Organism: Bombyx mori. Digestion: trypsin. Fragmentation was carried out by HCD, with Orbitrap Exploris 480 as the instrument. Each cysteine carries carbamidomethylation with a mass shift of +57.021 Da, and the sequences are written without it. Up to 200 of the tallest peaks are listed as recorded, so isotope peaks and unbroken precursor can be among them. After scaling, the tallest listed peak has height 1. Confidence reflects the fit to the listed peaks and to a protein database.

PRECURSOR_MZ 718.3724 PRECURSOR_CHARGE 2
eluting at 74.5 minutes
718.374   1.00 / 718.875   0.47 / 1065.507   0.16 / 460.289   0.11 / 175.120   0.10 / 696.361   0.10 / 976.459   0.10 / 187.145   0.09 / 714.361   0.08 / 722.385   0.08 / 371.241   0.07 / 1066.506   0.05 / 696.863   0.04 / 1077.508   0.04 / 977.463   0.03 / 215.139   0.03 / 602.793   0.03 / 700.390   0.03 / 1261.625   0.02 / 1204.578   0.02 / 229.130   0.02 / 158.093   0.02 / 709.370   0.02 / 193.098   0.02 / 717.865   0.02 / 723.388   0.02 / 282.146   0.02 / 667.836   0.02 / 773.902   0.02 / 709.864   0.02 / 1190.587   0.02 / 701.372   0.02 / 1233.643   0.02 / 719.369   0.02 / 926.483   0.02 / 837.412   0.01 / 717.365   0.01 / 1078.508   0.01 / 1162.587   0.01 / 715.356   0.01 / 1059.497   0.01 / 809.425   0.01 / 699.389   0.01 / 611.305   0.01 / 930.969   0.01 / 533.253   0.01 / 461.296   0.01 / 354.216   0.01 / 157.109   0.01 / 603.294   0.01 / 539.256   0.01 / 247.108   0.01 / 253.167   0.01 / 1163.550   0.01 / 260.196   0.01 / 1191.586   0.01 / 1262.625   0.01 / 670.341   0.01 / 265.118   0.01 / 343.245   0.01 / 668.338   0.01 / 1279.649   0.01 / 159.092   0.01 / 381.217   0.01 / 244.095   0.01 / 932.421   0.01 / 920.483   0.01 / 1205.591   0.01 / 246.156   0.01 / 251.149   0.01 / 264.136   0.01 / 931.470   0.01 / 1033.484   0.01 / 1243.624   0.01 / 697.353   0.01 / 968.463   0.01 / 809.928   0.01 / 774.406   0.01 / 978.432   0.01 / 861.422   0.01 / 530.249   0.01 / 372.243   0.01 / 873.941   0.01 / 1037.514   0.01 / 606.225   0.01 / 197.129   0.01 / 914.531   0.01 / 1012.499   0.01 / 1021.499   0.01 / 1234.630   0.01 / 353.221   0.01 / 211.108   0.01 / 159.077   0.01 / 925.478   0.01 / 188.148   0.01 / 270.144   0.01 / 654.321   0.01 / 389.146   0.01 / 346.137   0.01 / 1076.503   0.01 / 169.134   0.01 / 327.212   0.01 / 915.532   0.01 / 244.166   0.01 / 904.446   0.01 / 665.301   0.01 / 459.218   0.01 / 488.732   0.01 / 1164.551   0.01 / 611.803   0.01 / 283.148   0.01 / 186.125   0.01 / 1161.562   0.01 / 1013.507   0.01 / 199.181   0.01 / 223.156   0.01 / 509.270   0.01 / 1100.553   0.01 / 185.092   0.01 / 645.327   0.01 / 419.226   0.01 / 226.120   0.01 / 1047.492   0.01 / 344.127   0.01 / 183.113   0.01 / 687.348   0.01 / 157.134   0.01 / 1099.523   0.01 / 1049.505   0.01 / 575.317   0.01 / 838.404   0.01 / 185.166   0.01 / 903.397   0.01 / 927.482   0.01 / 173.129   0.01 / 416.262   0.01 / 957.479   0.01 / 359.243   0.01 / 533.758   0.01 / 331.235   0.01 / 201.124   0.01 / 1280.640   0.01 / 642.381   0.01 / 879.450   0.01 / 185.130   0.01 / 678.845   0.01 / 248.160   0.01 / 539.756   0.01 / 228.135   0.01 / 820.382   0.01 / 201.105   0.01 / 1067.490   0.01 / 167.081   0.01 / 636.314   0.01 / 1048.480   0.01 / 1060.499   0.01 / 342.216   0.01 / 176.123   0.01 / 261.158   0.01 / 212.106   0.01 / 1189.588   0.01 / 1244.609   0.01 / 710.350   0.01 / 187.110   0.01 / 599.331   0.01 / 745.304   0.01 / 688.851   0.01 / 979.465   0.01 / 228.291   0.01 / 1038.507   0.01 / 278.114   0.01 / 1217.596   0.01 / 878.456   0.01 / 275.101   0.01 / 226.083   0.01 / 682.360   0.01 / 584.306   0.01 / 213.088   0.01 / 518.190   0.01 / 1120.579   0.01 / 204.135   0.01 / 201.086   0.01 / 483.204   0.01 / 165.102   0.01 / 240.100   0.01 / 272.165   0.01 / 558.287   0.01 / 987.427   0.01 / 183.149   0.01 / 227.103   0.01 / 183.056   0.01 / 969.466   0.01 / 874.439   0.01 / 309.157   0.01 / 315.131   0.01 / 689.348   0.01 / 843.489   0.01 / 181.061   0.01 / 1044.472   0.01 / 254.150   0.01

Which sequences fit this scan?
TIRPMDFDTIAR - confident, 99%

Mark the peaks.
157.109 is y1-H2O, 157.134 is internal-IA-CO, 158.093 is y1-NH3, 175.120 is y1, 176.123 is y1 iso1, 185.130 is internal-IA, 187.145 is a2, 188.148 is a2 iso1, 197.129 is b2-H2O, 215.139 is b2, 229.130 is y2-NH3, 246.156 is y2, 342.216 is y3-NH3, 343.245 is a3, 344.127 is internal-PMD, 354.216 is b3-NH3, 359.243 is y3, 371.241 is b3, 372.243 is b3 iso1, 460.289 is y4, 461.296 is y4 iso1, 488.732 is b8^2+, 530.249 is b9-H2O^2+, 533.253 is y9^2+, 533.758 is y9^2+ iso1, 539.256 is b9^2+, 539.756 is b9^2+ iso1, 558.287 is y5-NH3, 575.317 is y5, 599.331 is b5, 602.793 is y10-NH3^2+, 603.294 is y10-NH3^2+ iso1, 606.225 is internal-PMDFD, 611.305 is y10^2+, 611.803 is y10^2+ iso1, 709.370 is p-H2O^2+, 714.361 is b6, 718.374 is p^2+, 718.875 is p^2+ iso1, 722.385 is y6, 723.388 is y6 iso1, 820.382 is y7-NH3, 837.412 is y7, 861.422 is b7, 976.459 is b8, 977.463 is b8 iso1, 1047.492 is y9-H2O, 1048.480 is y9-NH3, 1049.505 is a9, 1059.497 is b9-H2O, 1060.499 is b9-H2O iso1, 1065.507 is y9, 1066.506 is y9 iso1, 1077.508 is b9, 1078.508 is b9 iso1, 1190.587 is b10, 1191.586 is b10 iso1, 1204.578 is y10-NH3, 1205.591 is y10-NH3 iso1, 1243.624 is b11-H2O, 1244.609 is b11-NH3, 1261.625 is b11, 1262.625 is b11 iso1

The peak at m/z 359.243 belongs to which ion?
The peak at m/z 359.243 comes from y3, that is, the last 3 residues (IAR), charge 1+.